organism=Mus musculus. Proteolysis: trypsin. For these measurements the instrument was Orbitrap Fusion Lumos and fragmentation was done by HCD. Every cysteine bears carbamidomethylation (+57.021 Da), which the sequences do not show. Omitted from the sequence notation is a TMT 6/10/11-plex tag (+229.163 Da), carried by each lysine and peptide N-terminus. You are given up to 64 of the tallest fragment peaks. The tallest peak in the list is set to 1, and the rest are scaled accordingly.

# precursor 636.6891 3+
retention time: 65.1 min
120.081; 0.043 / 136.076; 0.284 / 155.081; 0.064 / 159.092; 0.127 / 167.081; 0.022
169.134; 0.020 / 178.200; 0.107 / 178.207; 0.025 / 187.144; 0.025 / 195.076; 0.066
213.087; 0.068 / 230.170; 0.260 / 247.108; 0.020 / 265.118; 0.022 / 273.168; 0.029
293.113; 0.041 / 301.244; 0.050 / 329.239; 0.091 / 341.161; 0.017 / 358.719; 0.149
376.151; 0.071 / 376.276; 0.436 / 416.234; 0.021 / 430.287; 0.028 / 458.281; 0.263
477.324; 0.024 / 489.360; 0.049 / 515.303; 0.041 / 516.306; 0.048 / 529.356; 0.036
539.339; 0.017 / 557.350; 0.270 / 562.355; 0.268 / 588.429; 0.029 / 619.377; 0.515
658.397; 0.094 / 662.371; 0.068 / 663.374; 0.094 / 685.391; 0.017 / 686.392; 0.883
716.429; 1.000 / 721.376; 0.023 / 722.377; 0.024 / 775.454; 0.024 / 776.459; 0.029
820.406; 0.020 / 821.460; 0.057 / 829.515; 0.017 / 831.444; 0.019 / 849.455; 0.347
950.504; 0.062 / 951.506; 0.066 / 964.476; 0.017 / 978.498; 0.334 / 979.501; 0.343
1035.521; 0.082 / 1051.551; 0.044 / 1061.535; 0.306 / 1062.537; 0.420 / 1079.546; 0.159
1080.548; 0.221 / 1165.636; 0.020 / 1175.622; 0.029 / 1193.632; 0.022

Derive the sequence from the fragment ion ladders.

Precursor: m/z 636.6891; charge: 3+; neutral mass: 1907.045 Da.

We read the y series from the C-terminus, starting from water plus a proton (19.018):
y1 376.276: +357.258 = K(+229.16)
y2 562.355: +186.079 = W
y3 619.377: +57.022 = G
y4 716.429: +97.052 = P
y5 829.515: +113.086 = L/I
The last y ion falls 1078.54 short of MH+, which corresponds to residues left unassigned

b ladder as read from the N-terminus, with a proton (1.007) as the base:
b1 329.239: +328.232 = V with the terminal +229.16
b2 458.281: +129.042 = E
b3 557.350: +99.069 = V
b4 686.392: +129.042 = E
b5 849.455: +163.063 = Y
b6 978.498: +129.043 = E
b7 1079.546: +101.048 = T

The matching peptide is VEVEYETLPGWK; 1907.045 Da is its calculated mass. Telling L from I takes more than these masses.

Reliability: confident, 99%
Fragment matches: 136.076: imm(Y), 155.081: int PG, 159.092: imm(W), 230.170: tag ion, 265.118: int EY-CO, 273.168: y2-NH3^2+, 293.113: int EY, 301.244: a1, 329.239: b1, 341.161: int PGW, 358.719: y4^2+, 376.276: y1, 430.287: a2, 458.281: b2, 529.356: a3, 539.339: b3-H2O, 557.350: b3, 562.355: y2, 619.377: y3, 658.397: a4, 686.392: b4, 716.429: y4, 821.460: a5, 829.515: y5, 831.444: b5-H2O, 849.455: b5, 950.504: a6, 951.506: a6 isotope, 978.498: b6, 979.501: b6 isotope, 1051.551: a7, 1061.535: b7-H2O, 1079.546: b7